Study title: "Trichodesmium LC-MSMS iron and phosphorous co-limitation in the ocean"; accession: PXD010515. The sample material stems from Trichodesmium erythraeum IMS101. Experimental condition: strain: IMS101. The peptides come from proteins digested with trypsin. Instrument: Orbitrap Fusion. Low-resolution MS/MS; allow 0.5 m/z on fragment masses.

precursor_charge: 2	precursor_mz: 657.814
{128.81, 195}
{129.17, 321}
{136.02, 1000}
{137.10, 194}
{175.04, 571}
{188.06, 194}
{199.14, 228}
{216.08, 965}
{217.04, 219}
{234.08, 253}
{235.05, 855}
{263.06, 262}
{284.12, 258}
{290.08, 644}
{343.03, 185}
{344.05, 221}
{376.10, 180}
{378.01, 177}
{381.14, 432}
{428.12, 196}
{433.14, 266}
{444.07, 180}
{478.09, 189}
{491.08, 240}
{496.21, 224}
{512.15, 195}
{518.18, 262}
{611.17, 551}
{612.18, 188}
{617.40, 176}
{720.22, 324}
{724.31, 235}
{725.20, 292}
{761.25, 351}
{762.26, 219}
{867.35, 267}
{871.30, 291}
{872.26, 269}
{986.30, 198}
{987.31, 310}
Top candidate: TNIDFLDDFSK (near certain)
PTMs: none
Molecular formula: C59H87N13O21
Calculated mass: 1313.6139 Da
Share of listed intensity explained: 32%
Bonds covered: 8 of 10
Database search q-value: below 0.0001
Organism: Trichodesmium erythraeum
Annotated peaks: [(188.06, "a2"), (199.14, "b2-NH3"), (216.08, "b2"), (234.08, "y2"), (381.14, "y3"), (444.07, "b4"), (478.09, "y4-H2O"), (496.21, "y4"), (611.17, "y5"), (612.18, "y5 isotope"), (724.31, "y6"), (871.30, "y7"), (986.30, "y8")]